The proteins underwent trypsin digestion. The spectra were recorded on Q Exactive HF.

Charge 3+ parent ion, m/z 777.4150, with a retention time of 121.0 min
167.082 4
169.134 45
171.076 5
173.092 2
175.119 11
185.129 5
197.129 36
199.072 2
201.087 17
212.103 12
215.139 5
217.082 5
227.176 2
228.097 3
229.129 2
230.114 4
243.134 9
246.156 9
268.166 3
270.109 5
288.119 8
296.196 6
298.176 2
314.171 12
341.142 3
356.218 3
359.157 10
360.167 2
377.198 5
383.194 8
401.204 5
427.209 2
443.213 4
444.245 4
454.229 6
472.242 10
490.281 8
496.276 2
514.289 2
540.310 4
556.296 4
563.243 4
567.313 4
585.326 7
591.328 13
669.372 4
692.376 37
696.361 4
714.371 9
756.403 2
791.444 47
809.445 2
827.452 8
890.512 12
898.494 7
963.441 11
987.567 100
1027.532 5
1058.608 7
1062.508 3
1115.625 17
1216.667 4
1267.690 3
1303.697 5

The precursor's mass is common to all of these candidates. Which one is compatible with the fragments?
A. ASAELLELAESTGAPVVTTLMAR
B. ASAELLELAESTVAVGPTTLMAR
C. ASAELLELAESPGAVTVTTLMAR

Answer: A

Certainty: 0.99
Peak annotations: 987.567 = y(9); 791.444 = y(7); 169.134 = internal-PV-CO; 692.376 = y(6); 197.129 = internal-PV; 201.087 = internal-AE; 1115.625 = y(11); 591.328 = y(5); 890.512 = y(8); 212.103 = b(3)-H2O; 314.171 = internal-AEL; 175.119 = y(1); 359.157 = b(4); 472.242 = b(5); 714.371 = b(7); 243.134 = internal-EL; 246.156 = y(2); 490.281 = y(4); 827.452 = b(8); 288.119 = internal-SAE; 585.326 = b(6); 1058.608 = y(10); 898.494 = b(9); 296.196 = internal-PVV; 454.229 = b(5)-H2O; 270.109 = internal-SAE-H2O; 401.204 = internal-SAEL; 377.198 = y(3); 217.082 = internal-ES; 215.139 = internal-TL; 185.129 = internal-LA; 1303.697 = y(13); 1027.532 = b(10); 230.114 = b(3); 444.245 = a(5); 696.361 = b(7)-H2O; 1216.667 = y(12); 443.213 = internal-ELAE; 567.313 = b(6)-H2O; 356.218 = internal-ELL; 268.166 = internal-APV; 341.142 = b(4)-H2O; 173.092 = internal-AE-CO; 809.445 = b(8)-H2O; 360.167 = y(3)-NH3; 227.176 = internal-LL; 199.072 = internal-ES-H2O; 229.129 = y(2)-NH3